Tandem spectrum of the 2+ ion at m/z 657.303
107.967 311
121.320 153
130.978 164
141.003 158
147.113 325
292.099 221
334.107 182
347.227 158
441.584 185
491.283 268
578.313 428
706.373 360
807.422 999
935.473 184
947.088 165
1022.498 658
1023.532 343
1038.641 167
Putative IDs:
* GSM[+15.9949]SQTQSGSTVK: 0.99
Chemical formula: C50H88N16O23S | Backbone bonds with an ion: 8 of 12 | Protein: Protease 1 (P15636) | Neutral mass: 1312.591 Da | Specificity: one end was not made by the enzyme
Assignments: y1 = 147.113; y3 = 347.227; y5 = 491.283; y6 = 578.313; y7 = 706.373; y8 = 807.422; y9 = 935.473; y10 = 1022.498; b3 = 292.099

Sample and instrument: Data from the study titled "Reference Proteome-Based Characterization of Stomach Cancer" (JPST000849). Sample origin: Homo sapiens. Conditions of this sample: strain: MKN-45; material: cells; health: stomach cancer; fraction: fraction 7. Proteins were subjected to digestion with trypsin. Acquired on Q Exactive with HCD.